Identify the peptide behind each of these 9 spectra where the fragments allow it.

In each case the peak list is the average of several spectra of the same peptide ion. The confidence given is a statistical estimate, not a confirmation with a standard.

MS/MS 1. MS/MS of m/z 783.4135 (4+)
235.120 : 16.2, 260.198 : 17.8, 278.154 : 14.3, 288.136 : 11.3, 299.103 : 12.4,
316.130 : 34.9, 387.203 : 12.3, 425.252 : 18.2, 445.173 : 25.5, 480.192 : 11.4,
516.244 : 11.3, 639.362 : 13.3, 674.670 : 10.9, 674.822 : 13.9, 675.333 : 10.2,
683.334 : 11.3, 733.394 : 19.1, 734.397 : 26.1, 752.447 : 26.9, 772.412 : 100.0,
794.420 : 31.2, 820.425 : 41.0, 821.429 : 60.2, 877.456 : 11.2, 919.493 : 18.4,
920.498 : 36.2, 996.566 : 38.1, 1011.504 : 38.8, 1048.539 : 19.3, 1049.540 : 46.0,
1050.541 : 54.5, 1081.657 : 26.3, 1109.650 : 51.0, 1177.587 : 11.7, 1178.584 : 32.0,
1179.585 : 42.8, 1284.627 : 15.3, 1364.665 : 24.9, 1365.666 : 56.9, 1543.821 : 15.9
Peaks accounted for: 772.412: y13²⁺; 1109.650: b10; 1011.504: y17²⁺; 996.566: b9; 794.420: b14²⁺; 752.447: b7; 1081.657: a10; 425.252: b8²⁺; 260.198: y2; 1543.821: y13; 639.362: b6; 1177.587: y10; 674.670: y17³⁺
Suggested sequence: GSRPIQLPFIPHEDPRIWDSTDALELK (very likely, 90%)
Molecular formula: C142H220N38O42 | Backbone bonds with an ion: 8 of 26 | Taxon: Escherichia coli

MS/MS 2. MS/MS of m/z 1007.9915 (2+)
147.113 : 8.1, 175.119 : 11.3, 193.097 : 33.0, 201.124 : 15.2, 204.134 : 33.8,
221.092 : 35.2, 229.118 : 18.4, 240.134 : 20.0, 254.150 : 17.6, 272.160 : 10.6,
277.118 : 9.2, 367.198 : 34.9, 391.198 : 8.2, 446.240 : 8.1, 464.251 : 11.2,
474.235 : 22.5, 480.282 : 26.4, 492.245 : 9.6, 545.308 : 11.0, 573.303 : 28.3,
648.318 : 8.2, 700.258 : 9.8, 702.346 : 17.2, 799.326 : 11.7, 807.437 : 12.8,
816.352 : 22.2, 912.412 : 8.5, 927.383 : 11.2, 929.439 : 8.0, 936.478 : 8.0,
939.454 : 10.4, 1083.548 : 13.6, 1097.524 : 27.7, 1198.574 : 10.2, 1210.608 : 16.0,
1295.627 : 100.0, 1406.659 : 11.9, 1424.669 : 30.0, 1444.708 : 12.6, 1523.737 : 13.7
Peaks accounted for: 1295.627: y11; 221.092: b2; 367.198: y3; 204.134: y2; 193.097: a2; 1424.669: y12; 573.303: b6-H2O; 480.282: y4; 474.235: b5-H2O; 229.118: internal-VE; 254.150: internal-LGT-H2O; 702.346: b7-H2O; 201.124: internal-TV; 1523.737: y13; 1083.548: y9; 807.437: y7; 1406.659: y12-H2O; 464.251: a5; 272.160: internal-LGT; 1198.574: y10; 492.245: b5; 277.118: internal-FE; 391.198: b4; 648.318: y11²⁺; 147.113: y1; 936.478: y8
Suggested sequence: GYLGTVEPDFENNVLYGK (near certain, 99%)
Molecular formula: C92H135N21O30 | Backbone bonds with an ion: 13 of 17

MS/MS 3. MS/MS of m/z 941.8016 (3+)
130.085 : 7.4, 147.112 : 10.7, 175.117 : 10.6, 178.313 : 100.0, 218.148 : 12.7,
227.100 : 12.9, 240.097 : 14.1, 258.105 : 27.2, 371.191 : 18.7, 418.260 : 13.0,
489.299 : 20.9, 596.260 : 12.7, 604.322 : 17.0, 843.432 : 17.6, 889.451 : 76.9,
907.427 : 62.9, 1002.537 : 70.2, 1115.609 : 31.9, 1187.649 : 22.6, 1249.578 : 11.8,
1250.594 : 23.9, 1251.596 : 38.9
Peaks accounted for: 889.451: y9; 1002.537: y10; 907.427: b8; 1115.609: y11; 258.105: internal-QE; 489.299: y5; 843.432: b8-CH4SO; 604.322: y6; 240.097: internal-QE-H2O; 418.260: y4; 227.100: internal-PE; 218.148: y2; 147.112: y1; 130.085: y1-NH3
Suggested sequence: GKFM(ox)QEAVPEGTGAM(ox)AAIIGLDDASIAK (very likely, 90%)
Molecular formula: C121H199N31O42S2 | Backbone bonds with an ion: 9 of 27 | Taxon: Escherichia coli

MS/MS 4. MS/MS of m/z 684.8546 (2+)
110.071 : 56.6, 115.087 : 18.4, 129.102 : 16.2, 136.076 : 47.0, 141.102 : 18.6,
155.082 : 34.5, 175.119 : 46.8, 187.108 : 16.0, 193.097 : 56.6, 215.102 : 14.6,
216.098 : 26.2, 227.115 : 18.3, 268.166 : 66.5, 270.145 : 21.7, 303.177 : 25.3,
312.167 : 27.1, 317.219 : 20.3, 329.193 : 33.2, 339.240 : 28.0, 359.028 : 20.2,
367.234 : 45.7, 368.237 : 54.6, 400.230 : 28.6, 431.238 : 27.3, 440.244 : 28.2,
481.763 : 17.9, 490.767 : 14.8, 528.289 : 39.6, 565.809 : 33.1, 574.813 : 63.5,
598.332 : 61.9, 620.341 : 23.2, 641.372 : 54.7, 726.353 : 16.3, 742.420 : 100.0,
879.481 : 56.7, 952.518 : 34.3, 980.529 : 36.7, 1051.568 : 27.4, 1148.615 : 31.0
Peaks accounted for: 742.420: y7; 574.813: y11²⁺; 879.481: y8; 110.071: imm(H); 193.097: a2; 641.372: y6; 136.076: imm(Y); 175.119: y1; 528.289: y5; 980.529: y9; 155.082: internal-PG; 329.193: y3; 565.809: y11-H2O²⁺; 1148.615: y11; 400.230: y4; 440.244: y8²⁺; 1051.568: y10; 431.238: y8-H2O²⁺; 312.167: y3-NH3; 270.145: internal-PAT; 481.763: y9-H2O²⁺; 490.767: y9²⁺
Suggested sequence: GYPATHTIQAPGR (near certain, 99%)
Molecular formula: C60H93N19O18 | Backbone bonds with an ion: 10 of 12 | Taxon: Escherichia coli

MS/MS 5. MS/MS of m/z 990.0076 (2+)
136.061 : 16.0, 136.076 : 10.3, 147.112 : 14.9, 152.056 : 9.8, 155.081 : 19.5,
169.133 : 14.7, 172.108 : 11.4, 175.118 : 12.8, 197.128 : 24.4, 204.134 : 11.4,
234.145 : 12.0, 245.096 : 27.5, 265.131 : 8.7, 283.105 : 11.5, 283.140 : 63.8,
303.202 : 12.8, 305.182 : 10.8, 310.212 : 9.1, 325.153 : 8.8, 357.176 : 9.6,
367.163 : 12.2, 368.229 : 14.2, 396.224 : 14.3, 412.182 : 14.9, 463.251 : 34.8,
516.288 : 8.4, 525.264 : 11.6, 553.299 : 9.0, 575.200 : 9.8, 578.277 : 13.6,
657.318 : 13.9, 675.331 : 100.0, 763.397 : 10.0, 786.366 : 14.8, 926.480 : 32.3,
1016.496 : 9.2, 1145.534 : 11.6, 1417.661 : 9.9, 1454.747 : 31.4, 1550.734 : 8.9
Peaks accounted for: 675.331: y7; 283.140: b3; 463.251: y5; 1454.747: y14; 197.128: internal-PV; 155.081: b2; 147.112: y1; 786.366: y8-NH3; 169.133: internal-PV-CO; 396.224: b4; 368.229: a4; 657.318: y7-H2O; 578.277: y6; 234.145: y2; 1145.534: y11; 525.264: b5; 305.182: y3; 357.176: internal-LEN; 1016.496: y10; 310.212: internal-PVL; 553.299: internal-PVLEN; 265.131: b3-H2O
Suggested sequence: GPQIEPVLENVQPN(deam)SAASK (near certain, 99%)
Molecular formula: C85H139N23O31 | Backbone bonds with an ion: 12 of 18 | Taxon: Escherichia coli

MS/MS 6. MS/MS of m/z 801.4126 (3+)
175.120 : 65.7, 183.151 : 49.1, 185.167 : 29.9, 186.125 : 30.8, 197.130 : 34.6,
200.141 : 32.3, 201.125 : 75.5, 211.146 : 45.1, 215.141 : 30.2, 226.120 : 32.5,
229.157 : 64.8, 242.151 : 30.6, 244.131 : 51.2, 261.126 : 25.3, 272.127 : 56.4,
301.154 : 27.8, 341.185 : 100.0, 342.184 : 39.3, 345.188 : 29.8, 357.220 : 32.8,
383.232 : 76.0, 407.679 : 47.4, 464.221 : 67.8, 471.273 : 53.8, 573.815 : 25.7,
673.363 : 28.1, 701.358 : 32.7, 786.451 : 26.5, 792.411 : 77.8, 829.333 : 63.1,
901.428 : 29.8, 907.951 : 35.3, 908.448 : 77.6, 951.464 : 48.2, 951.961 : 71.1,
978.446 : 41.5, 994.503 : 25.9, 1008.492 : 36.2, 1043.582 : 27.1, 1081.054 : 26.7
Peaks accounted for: 175.120: y1; 186.125: b2; 673.363: y5; 301.154: b3; 1043.582: y8; 786.451: y6
Suggested sequence: GKDLGSMDVN(deam)EVIEKLQQEIR (very likely, 90%)
Molecular formula: C101H172N28O37S | Backbone bonds with an ion: 6 of 20 | Taxon: Escherichia coli

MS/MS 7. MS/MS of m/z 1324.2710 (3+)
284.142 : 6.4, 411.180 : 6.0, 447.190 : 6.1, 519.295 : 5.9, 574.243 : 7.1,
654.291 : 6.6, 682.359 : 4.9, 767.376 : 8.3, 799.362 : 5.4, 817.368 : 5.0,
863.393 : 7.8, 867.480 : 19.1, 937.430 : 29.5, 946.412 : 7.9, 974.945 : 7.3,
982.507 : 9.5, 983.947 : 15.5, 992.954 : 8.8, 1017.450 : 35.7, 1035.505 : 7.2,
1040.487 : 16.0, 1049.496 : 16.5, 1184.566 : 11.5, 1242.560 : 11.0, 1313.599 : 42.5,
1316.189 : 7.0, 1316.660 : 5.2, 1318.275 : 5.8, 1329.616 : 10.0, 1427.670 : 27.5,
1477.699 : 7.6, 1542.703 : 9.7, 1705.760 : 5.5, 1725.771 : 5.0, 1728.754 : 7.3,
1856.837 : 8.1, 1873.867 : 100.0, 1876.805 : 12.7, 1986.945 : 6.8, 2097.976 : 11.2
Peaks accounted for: 1873.867: y16; 1313.599: b11; 1017.450: b8; 937.430: y16²⁺; 1427.670: y12; 867.480: y7; 1049.496: b18²⁺; 1040.487: b18-H2O²⁺; 983.947: b17-H2O²⁺; 1184.566: y10; 2097.976: b18; 1242.560: b10; 1329.616: y23²⁺; 1542.703: y13; 982.507: y8; 992.954: b17²⁺; 1856.837: y16-NH3; 946.412: b7; 863.393: b14²⁺; 1477.699: y26²⁺; 574.243: b4; 1986.945: y17; 284.142: internal-PW; 447.190: internal-PAYD; 411.180: b3; 519.295: y4; 1318.275: precursor-H2O³⁺; 1705.760: y14; 799.362: b6-H2O; 1725.771: b14; 817.368: b6; 682.359: y5
Suggested sequence: HSWYKDEAPQAPWEGTTIPAYDGWSDDGKYSWVK (near certain, 99%)
Molecular formula: C184H248N44O56 | Backbone bonds with an ion: 18 of 33 | Taxon: Escherichia coli

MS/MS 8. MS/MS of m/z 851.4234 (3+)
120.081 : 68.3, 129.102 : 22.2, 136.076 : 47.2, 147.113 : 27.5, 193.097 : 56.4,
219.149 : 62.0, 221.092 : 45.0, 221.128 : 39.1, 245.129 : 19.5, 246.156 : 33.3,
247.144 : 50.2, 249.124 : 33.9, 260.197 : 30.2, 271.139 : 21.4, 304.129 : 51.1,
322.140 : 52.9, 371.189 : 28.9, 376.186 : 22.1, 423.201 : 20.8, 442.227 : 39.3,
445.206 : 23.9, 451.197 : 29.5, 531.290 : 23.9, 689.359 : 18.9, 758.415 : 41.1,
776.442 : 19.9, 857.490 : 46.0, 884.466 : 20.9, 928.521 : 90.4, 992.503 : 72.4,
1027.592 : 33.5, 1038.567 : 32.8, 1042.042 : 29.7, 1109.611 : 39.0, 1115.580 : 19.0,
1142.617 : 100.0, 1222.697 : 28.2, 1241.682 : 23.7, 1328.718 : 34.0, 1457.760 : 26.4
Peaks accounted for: 120.081: imm(F); 193.097: a2; 322.140: b3; 304.129: b3-H2O; 136.076: imm(Y); 221.092: b2; 260.197: y2; 451.197: b4-H2O; 147.113: y1; 129.102: y1-H2O; 884.466: y7-H2O
Suggested sequence: GYTFVSETDTEVIAHLVN(deam)WELK (toss-up, 60%)

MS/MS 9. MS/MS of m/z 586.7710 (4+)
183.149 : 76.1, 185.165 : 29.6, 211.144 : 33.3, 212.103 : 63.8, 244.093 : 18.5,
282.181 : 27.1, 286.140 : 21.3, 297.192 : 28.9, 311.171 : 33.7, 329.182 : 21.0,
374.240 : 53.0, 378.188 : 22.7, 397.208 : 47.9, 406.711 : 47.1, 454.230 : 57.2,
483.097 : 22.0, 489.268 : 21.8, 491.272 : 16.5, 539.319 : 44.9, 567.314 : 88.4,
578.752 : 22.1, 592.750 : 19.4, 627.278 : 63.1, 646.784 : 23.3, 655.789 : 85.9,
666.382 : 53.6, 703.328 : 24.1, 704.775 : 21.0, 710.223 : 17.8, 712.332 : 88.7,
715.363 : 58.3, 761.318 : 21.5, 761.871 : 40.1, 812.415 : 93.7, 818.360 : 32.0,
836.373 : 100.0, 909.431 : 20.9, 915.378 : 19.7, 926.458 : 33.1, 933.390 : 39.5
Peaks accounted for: 812.415: y8; 567.314: internal-PLADGI; 715.363: y7; 454.230: b5; 374.240: y4; 397.208: internal-PLAD; 406.711: y8²⁺; 926.458: y9; 282.181: internal-PLA; 489.268: y5; 286.140: internal-DGI; 909.431: y9-NH3; 244.093: internal-ADG
Suggested sequence: GPLADGIVIT(ph)PSH(ph)NPPEDGGIK (likely, 80%); GPLADGIVITPS(ph)H(ph)NPPEDGGIK (long shot, 10%)
Taxon: Escherichia coli

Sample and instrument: Organism(s): Escherichia coli. Peptide fragmentation: HCD.